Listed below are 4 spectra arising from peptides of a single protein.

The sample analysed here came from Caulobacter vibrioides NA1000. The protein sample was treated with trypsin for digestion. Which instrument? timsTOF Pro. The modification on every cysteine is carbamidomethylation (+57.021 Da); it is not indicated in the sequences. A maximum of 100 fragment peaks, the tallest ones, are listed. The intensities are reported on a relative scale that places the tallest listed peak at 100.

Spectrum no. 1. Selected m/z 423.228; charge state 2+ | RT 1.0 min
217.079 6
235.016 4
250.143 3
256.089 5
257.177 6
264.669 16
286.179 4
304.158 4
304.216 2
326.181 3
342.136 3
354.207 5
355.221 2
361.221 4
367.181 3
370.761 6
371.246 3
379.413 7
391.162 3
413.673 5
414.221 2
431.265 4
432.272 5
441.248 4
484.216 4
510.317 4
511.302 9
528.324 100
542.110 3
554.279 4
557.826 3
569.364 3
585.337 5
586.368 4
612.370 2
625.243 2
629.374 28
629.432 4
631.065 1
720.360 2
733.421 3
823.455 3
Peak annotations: y3 +QKR 431.265; y4 +P 528.324; y4++ 264.669; y5 +T 629.374; b2 +SE 217.079; y4-H2O 510.317; y4-NH3 511.302; p-H2O++ 414.221
Best candidate: SETPQKR - 85%; or other - 15%

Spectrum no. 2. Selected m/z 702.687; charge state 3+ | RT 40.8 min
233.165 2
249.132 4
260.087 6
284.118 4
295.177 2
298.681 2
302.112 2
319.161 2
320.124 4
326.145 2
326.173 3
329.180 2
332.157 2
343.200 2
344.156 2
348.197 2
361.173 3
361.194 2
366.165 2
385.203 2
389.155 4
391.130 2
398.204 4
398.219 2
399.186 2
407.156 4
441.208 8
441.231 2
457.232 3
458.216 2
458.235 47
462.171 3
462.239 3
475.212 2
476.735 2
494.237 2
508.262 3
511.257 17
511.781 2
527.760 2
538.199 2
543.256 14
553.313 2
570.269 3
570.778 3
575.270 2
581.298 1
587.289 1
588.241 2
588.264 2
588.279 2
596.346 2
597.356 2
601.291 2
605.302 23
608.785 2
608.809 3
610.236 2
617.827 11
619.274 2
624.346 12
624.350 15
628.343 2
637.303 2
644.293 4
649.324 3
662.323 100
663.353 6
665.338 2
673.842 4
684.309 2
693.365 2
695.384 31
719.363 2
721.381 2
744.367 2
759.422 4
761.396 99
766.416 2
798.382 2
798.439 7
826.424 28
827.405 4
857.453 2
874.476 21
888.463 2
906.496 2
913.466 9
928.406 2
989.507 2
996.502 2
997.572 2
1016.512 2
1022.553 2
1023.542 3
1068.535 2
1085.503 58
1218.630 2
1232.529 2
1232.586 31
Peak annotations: y4 458.235; y5 +F 605.302; y6 +G 662.323; y7 +V 761.396; y8 +I 874.476; b5 511.257; b6 +I 624.346; b7 +A 695.384; b7++ 348.197; b8 +M 826.424; b9 +S 913.466; b9++ 457.232; b11 +GD 1085.503; b11++ 543.256; b12 +F 1232.586; y3-NH3 344.156; y4-NH3 441.208; y5-H2O 587.289; y5-NH3 588.279; y7-NH3 744.367; y8-NH3 857.453; b5-NH3 494.237; b10-H2O++ 476.735; internal SGD 260.087; internal GDF 320.124; internal PDI 326.173; internal MSGD 391.130; internal SGDF 407.156
Best candidate: AARPDIAMSGDFIVGFPGER - 99%

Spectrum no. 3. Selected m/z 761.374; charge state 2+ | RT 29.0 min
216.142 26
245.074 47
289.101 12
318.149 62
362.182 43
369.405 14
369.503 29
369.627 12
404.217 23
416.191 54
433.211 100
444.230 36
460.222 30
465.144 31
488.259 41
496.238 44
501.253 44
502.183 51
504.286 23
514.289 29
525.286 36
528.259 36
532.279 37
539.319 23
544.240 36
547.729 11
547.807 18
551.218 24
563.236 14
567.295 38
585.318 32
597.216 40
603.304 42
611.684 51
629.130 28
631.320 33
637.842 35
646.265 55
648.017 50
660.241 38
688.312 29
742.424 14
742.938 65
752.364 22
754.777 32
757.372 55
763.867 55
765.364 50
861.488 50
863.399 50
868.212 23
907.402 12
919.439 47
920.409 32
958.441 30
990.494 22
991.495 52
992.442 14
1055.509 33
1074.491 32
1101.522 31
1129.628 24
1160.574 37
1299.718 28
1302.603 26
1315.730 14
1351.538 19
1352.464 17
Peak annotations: y4 404.217; y6 +AQ 603.304; y9++ +GCV 460.222; y12 +AVA 1160.574; b3 +M[Oxidation]TI 362.182; b4 +A 433.211; b5 +V 532.279; b9 919.439; b10 +A 990.494; b6-CH4SO 539.319; b6-H2O 585.318; b11-NH3 1101.522; a5 504.286; p-H2O++ 752.364
Best candidate: M[Oxidation]TIAVAGCVAQAEGK - 99%

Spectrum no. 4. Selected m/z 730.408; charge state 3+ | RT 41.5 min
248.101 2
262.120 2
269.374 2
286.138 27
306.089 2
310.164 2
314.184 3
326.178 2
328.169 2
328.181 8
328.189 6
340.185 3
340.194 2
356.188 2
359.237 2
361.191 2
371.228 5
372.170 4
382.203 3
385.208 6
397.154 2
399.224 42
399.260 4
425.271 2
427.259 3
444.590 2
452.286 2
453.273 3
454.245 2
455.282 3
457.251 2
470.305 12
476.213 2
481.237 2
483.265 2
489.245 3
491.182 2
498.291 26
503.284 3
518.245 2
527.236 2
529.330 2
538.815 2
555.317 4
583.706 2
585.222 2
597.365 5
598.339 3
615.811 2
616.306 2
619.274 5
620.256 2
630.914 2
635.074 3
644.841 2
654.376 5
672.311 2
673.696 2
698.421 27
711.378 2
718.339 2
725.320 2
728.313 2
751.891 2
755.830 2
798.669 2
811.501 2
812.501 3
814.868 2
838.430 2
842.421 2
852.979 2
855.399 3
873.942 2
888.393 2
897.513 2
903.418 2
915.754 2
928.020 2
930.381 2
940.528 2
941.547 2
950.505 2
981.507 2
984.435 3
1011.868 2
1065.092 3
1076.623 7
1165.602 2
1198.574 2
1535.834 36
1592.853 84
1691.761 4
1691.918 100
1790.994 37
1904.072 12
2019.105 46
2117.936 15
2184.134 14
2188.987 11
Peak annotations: y3 +IAR 359.237; y6 +PEL 698.421; y7 +L 811.501; y9 +HQ 1076.623; y9++ 538.815; y13 1535.834; y14 +G 1592.853; y15 +V 1691.918; y16 +V 1790.994; y17 +L 1904.072; y18 +D 2019.105; b3 +AVD 286.138; b4 +L 399.224; b5 +V 498.291; b6 +V 597.365; b7 +G 654.376; y12-NH3++ 711.378; a4 371.228; internal VDL 328.189; internal LPE 340.185; internal LPEL 453.273; y7 13C 812.501
Best candidate: AVDLVVGPQAYHQLPELIAR - 99%

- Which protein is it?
  tRNA-2-methylthio-N(6)-dimethylallyladenosine synthase (miaB, A0A0H3C5U7).

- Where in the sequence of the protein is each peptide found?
  SETPQKR (2-8), MTIAVAGCVAQAEGK (83-97), AVDLVVGPQAYHQLPELIAR (105-124), AARPDIAMSGDFIVGFPGER (298-317).

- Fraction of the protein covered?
  They cover 14% of the protein, 62 of its 448 residues.